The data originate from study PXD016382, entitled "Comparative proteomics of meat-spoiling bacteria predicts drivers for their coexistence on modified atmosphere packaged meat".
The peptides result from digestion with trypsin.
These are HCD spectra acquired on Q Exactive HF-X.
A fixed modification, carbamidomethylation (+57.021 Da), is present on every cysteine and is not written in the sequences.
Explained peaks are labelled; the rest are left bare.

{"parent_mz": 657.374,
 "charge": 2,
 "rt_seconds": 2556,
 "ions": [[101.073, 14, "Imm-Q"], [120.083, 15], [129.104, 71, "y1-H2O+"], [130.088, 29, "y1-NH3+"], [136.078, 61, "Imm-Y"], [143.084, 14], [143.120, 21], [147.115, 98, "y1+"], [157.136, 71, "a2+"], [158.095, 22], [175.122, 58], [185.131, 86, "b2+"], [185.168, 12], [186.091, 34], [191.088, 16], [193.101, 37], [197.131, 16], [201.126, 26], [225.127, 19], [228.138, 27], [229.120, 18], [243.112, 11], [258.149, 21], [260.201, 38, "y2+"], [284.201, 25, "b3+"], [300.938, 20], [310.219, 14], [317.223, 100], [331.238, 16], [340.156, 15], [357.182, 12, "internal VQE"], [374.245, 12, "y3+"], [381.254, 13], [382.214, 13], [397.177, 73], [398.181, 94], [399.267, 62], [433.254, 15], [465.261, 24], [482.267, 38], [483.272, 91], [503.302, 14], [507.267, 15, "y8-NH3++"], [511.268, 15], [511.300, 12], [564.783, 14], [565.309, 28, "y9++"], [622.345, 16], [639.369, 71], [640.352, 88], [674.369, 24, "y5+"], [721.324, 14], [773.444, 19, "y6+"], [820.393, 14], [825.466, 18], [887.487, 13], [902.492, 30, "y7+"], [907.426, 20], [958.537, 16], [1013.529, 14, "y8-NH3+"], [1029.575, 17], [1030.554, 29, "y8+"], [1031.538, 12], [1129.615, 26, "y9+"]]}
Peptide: AIVQEVYHNLK
Confidence in the match: firm
Competing matches: n/a
Calculated monoisotopic mass: 1312.7139 Da | Share of listed intensity explained: 35% | Bonds covered: 8 of 10 | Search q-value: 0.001 | Order not fixed by the main ion series: A1-I2, Y7-H8